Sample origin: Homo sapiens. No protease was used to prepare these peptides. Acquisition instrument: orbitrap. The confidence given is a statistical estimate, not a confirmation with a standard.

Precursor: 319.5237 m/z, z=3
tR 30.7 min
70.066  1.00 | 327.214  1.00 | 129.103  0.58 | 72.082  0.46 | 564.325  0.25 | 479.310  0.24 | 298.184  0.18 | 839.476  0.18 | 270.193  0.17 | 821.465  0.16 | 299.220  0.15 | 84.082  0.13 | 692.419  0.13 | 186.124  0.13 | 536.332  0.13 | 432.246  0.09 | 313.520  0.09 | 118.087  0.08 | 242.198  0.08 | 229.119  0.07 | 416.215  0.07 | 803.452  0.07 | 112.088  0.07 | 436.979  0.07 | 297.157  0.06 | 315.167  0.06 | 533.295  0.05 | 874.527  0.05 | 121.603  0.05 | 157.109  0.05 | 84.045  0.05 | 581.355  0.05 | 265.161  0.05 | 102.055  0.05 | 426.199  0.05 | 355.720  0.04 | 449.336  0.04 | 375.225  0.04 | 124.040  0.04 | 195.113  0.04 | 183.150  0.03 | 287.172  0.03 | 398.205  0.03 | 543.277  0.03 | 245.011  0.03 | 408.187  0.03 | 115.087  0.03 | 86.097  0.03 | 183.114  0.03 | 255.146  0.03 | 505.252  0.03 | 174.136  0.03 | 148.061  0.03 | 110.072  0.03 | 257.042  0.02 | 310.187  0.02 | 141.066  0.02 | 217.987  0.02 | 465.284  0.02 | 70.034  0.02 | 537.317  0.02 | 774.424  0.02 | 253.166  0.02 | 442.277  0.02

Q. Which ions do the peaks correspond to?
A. {"immonium P": 70.066, "immonium V": 72.082, "immonium E-H2O": 84.045, "immonium K-NH3": 84.082, "immonium L/I": 86.097, "immonium E": 102.055, "immonium R-NH3": 112.088, "y1": 118.087, "internal-GK": 186.124, "y2-H2O": 229.119, "a2": 242.198, "b2-NH3": 253.166, "b2": 270.193, "internal-TGK": 287.172, "internal-GKE-H2O": 297.157, "a3": 299.220, "b3-NH3": 310.187, "precursor-H2O+++": 313.520, "internal-GKE": 315.167, "b3": 327.214, "b7++": 355.720, "y3": 375.225, "internal-TGKE": 416.215, "y4": 432.246, "y5": 533.295, "b6-H2O": 564.325, "b7-H2O": 692.419, "b8-H2O": 821.465, "b8": 839.476}

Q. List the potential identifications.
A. RLGPTGKEV
Chance of being right: 0.99
Competing matches: -

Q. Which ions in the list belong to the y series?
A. y1, y3, y4 and y5.

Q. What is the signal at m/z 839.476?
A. m/z 839.476 = b8; the first 8 residues (RLGPTGKE), charge 1+.